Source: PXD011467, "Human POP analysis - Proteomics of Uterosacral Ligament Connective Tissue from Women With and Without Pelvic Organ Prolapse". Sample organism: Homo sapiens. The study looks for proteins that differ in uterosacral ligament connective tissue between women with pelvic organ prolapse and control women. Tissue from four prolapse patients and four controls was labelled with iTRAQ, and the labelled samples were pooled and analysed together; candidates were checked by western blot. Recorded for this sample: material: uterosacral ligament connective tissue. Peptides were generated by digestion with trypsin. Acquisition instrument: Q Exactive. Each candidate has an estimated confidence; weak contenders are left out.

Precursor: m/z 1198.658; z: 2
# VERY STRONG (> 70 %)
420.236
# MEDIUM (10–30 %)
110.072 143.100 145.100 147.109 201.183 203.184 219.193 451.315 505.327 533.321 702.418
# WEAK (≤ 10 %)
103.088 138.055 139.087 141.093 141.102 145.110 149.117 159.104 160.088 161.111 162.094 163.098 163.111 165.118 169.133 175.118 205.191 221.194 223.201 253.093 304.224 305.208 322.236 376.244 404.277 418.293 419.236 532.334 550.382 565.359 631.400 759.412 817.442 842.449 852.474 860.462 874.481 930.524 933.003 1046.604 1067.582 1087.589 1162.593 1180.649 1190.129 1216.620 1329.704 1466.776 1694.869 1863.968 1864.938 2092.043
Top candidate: (+304.21)-DLPETLNELHLDHNK(+304.21) (near certain, 99%)
Explained intensity: 50%
Bond coverage: 12 of 14
Protein: Biglycan (BGN, P21810)
Position in protein: 226-240
Species: Homo sapiens
Observed mass: 2395.301 Da
Order not shown by the fragments: P3-E4, L6-N7
Labelled peaks: 420.236 b1 | 533.321 b2 | 451.315 y1 | 702.418 y3 | 505.327 a2 | 110.072 imm H | 565.359 y2 | 1863.968 y13 | 930.524 y5 | 759.412 b4 | 817.442 y4 | 1329.704 b9 | 1067.582 y6 | 1216.620 b8 | 1694.869 b12 | 860.462 b5 | 1087.589 b7 | 1180.649 y7 | 1190.129 p-NH3²⁺ | 842.449 b5-H2O | 1466.776 b10 | 253.093 int DH